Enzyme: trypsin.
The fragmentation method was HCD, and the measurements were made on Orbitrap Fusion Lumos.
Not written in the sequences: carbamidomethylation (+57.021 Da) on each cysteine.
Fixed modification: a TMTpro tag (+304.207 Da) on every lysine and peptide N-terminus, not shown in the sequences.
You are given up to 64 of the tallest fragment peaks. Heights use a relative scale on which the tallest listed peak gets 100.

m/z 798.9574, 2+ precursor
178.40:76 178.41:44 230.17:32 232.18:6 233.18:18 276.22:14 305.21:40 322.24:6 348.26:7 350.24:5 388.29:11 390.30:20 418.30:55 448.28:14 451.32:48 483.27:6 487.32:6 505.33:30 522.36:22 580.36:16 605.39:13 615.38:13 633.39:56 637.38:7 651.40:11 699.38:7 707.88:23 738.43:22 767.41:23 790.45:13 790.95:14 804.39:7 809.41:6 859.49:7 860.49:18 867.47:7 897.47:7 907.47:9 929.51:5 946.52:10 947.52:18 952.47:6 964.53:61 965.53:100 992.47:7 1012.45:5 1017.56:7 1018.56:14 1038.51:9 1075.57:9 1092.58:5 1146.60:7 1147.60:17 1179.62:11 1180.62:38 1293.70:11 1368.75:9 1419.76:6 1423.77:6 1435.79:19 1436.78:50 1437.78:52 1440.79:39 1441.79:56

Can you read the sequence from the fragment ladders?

The neutral mass is 1595.900 Da for the 2+ precursor at m/z 798.9574.

y ions read from the C-terminal end; the starting point is water plus a proton (19.018):
y1 451.32: +432.30 = K(+304.21)
y2 580.36: +129.04 = E
y3 651.40: +71.04 = A
y4 738.43: +87.03 = S
y5 867.47: +129.04 = E
y6 964.53: +97.06 = P
y7 1092.58: +128.05 = Q
y8 1179.62: +87.04 = S
Going from the last y ion to the whole peptide (MH+): 417.29 = L/I with the terminal +304.21

The b ladder begins at 1.007 (a proton) and is read from the N-terminus:
b1 418.30: +417.29 = L/I with the terminal +304.21
b2 505.33: +87.03 = S
b3 633.39: +128.06 = Q
b5 859.49: +226.10 = a gap that could be E + P
b6 946.52: +87.03 = S
b7 1017.56: +71.04 = A
b8 1146.60: +129.04 = E
Remainder from the last b ion to MH+ minus water: 432.30 = K(+304.21)

Peptide matched to the spectrum: LSQPESAEK, computed mass 1595.902 Da. Caveat: nothing in these steps tells L from I.

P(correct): 0.99
Fragment assignments:
305.21	tag ion
390.30	a1
418.30	b1
451.32	y1
487.32	b2-H2O
505.33	b2
580.36	y2
605.39	a3
615.38	b3-H2O
633.39	b3
651.40	y3
738.43	y4
790.45	prec-NH3 2+
790.95	prec-NH3 2+ 13C
859.49	b5
867.47	y5
946.52	b6
964.53	y6
1017.56	b7
1075.57	y7-NH3
1092.58	y7
1146.60	b8
1179.62	y8